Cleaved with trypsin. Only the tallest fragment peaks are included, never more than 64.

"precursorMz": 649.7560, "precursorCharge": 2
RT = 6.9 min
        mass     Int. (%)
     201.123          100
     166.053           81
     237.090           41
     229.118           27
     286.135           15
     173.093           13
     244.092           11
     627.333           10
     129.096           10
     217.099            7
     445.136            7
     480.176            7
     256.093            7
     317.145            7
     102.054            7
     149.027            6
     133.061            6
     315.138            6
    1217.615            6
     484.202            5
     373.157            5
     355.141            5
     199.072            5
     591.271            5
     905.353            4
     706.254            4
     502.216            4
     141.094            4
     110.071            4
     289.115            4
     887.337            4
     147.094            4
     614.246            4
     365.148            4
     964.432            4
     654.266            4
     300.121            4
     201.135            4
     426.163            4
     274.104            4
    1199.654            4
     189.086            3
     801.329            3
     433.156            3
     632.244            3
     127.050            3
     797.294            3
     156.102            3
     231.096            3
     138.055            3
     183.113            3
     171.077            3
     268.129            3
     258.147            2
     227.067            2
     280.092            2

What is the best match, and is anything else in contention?
DIGSESTEDQAM[Oxidation] (prob. 0.99)

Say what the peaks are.
102.054 [Imm-E] | 166.053 [y1] | 171.077 [internal ST-H2O] | 173.093 [y2-CH4SO] | 189.086 [internal ST] | 201.123 [a2] | 229.118 [b2] | 231.096 [internal TE] | 237.090 [y2] | 244.092 [internal DQ] | 256.093 [internal GSE-H2O] | 258.147 [a3] | 268.129 [b3-H2O] | 274.104 [internal GSE] | 365.148 [y3] | 433.156 [internal STED] | 480.176 [y4] | 484.202 [b5-H2O] | 502.216 [b5] | 797.294 [y7] | 801.329 [b8-H2O]

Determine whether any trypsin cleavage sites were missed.
None.

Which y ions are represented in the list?
y1, y2, y3, y4 and y7.

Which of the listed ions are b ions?
b2 and b5.

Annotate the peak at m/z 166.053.
m/z 166.053 is labelled y1, which refers to the last residue (M), charge 1+.